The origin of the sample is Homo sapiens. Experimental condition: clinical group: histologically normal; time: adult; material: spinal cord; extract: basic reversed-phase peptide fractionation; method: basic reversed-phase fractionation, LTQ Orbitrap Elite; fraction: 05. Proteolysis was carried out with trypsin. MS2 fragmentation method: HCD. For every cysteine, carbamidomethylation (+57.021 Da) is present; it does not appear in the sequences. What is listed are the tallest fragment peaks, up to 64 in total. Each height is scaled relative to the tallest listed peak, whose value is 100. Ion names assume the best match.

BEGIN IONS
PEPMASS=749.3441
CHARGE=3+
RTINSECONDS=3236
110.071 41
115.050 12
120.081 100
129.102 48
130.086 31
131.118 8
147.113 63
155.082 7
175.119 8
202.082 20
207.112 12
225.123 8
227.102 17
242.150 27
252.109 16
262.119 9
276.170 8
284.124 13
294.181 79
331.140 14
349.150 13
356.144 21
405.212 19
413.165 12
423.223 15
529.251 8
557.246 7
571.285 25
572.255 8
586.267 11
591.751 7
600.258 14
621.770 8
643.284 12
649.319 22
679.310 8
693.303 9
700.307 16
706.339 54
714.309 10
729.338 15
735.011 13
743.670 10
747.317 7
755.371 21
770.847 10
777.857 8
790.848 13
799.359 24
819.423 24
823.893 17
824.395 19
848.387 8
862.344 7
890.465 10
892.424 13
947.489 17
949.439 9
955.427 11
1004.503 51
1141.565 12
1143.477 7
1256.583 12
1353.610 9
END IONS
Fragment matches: 110.071 immonium H | 115.050 b1 | 120.081 immonium F | 129.102 y1-H2O | 130.086 y1-NH3 | 147.113 y1 | 155.082 internal GP | 202.082 b2 | 227.102 internal PE | 242.150 internal GAL | 252.109 internal NH | 262.119 internal FN | 276.170 y2-H2O | 284.124 internal GPE | 294.181 y2 | 331.140 b3-H2O | 349.150 b3 | 356.144 internal PEE | 405.212 y3-H2O | 413.165 internal GPEE | 423.223 y3 | 571.285 y11^2 | 621.770 b10^2 | 649.319 y5 | 706.339 y6 | 714.309 b13^2 | 743.670 parent-NH3^3 | 747.317 b6 | 770.847 b14^2 | 790.848 b15-NH3^2 | 799.359 b15^2 | 819.423 y7 | 823.893 y15^2 | 824.395 y15^2 isotope | 862.344 b7 | 890.465 y8 | 892.424 y16^2 | 947.489 y9 | 949.439 y17^2 | 1004.503 y10 | 1141.565 y11 | 1256.583 y12
Suggested sequence: [+43.0058]-ASFNHFDKDHGGALGPEEFK
Chance of being right: 99%
Modifications: carbamylation on the N-terminus
Elemental formula: C100H140N28O32
Backbone bonds with an ion: 18 of 19
Order not fixed by the main ion series: P16-E17